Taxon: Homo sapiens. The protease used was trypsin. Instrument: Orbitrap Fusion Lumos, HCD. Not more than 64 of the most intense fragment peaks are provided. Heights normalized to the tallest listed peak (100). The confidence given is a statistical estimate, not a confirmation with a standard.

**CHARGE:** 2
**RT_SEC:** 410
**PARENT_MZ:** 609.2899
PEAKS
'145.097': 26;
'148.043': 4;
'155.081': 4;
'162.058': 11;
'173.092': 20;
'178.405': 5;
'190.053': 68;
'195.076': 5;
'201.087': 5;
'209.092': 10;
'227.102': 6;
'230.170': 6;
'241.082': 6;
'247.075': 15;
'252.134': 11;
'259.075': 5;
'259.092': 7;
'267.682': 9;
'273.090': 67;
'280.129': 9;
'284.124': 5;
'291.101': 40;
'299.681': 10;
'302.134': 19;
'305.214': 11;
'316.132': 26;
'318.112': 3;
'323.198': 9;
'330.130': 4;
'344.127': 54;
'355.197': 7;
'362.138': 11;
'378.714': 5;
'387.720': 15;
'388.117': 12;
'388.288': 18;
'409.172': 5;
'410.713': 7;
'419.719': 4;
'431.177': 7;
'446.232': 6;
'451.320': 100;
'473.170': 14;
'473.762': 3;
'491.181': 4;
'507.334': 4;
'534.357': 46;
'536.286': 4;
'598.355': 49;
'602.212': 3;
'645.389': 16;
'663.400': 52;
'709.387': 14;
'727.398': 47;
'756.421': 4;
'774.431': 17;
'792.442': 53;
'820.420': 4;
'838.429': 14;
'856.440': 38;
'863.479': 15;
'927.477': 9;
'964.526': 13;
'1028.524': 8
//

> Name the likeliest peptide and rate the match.
(+42.01)-M(+15.99)TAEEM(+15.99)K(+304.21) (confidence 99%)

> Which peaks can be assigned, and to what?
145.097 internal TA-CO; 155.081 internal TA-H2O; 162.058 a1; 173.092 internal TA; 190.053 b1; 201.087 internal AE; 227.102 b2-CH4SO; 241.082 internal EE-H2O; 259.092 internal EE; 273.090 b2-H2O; 284.124 internal TAE-H2O; 291.101 b2; 302.134 internal TAE; 305.214 cleaved tag; 330.130 internal AEE; 344.127 b3-H2O; 362.138 b3; 419.719 y4-H2O++; 431.177 internal TAEE; 451.320 y1; 473.170 b4-H2O; 491.181 b4; 534.357 y2-CH4SO; 598.355 y2; 602.212 b5-H2O; 663.400 y3-CH4SO; 709.387 y3-H2O; 727.398 y3; 792.442 y4-CH4SO; 838.429 y4-H2O; 856.440 y4; 863.479 y5-CH4SO; 927.477 y5; 964.526 y6-CH4SO; 1028.524 y6

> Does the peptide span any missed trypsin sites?
No, none.

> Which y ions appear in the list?
y1, y2, y3, y4, y5 and y6.